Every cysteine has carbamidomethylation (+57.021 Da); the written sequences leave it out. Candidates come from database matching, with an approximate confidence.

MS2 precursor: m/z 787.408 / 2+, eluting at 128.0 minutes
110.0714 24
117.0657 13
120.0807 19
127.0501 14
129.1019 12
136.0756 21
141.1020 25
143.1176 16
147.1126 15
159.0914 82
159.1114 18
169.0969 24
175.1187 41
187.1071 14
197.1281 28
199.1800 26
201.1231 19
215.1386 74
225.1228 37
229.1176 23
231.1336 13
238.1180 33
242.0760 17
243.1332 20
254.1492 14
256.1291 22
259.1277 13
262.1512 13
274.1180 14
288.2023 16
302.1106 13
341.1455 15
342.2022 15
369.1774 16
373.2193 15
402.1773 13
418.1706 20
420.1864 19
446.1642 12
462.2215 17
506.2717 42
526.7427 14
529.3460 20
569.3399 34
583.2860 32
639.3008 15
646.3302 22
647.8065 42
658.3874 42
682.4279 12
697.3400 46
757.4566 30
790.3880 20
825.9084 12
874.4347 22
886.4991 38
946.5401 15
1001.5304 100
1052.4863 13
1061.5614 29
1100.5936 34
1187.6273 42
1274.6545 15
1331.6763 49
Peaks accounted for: y1 +R = 175.12 | y2 +I = 288.20 | y4 +QL = 529.35 | y5 +E = 658.39 | y6 +V = 757.46 | y7 +E = 886.50 | y8 +D = 1001.53 | y9 +V = 1100.59 | y10 +S = 1187.63 | y11 +S = 1274.65 | y12 +G = 1331.68 | b2 +EL = 243.13 | b2-18 = 225.12 | b4-18 = 369.18 | a2 = 215.14
Best match: ELGSSVDEVEQLIR
Conf.: very high
PTMs: none | Calculated monoisotopic mass: 1572.7995 Da | Intensity explained: 35% | Bonds covered: 11 of 13 | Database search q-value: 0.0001 | Source protein: Spectrin beta chain (Sptbn4, Q8VIE5) | Taxon: Mus musculus | Precursor neutral mass: 1572.801 Da
Probably co-isolated: LLDAVDTYIPVPTR, 2+, precursor 786.94. Ions: b3 = 342.20 | y3 = 373.22 | y5 = 569.34 | y6 = 682.43 | y8 = 946.54 | y9 = 1061.56

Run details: organism=Mus musculus. The sample: genotype: wild type. The digestion used trypsin. Fragment spectra were generated by HCD and measured on Q Exactive Plus.